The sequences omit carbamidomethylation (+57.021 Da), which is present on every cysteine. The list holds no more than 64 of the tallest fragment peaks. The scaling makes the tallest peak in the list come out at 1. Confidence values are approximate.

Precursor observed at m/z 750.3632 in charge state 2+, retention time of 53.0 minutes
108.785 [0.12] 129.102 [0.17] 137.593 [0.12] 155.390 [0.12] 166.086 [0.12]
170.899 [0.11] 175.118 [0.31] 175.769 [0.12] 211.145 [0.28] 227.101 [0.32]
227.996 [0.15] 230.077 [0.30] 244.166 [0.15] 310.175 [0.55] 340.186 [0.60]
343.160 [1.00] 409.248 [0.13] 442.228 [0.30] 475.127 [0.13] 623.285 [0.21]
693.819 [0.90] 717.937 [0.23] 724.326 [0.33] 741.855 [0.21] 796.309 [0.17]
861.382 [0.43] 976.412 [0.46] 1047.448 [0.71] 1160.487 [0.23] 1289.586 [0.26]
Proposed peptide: LPEIADHTSTMER
Reliability: 0.99
Also possible: none in contention
Molecular formula: C62H102N18O23S | Calculated mass: 1498.7086 Da | Intensity explained: 54% | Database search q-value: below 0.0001 | Species: Bacillus atrophaeus | Observed mass: 1498.712 Da | Stretches of unproven order: S9-E12
Labelled peaks:
175.118: y1+
211.145: b2+
227.101: internal PE
340.186: b3+
623.285: y5+
693.819: y12++
724.326: y6+
741.855: prec-NH3++
861.382: y7+
976.412: y8+
1047.448: y9+
1289.586: y11+

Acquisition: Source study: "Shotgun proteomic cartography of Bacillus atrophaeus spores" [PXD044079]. The sample was prepared from Bacillus atrophaeus ATCC 9372. Recorded for this sample: strain: ATCC 9372; material: spores; extract: SDS-PAGE single band, trypsin digest. Enzyme: trypsin. Mass spectrometer used: Q Exactive HF.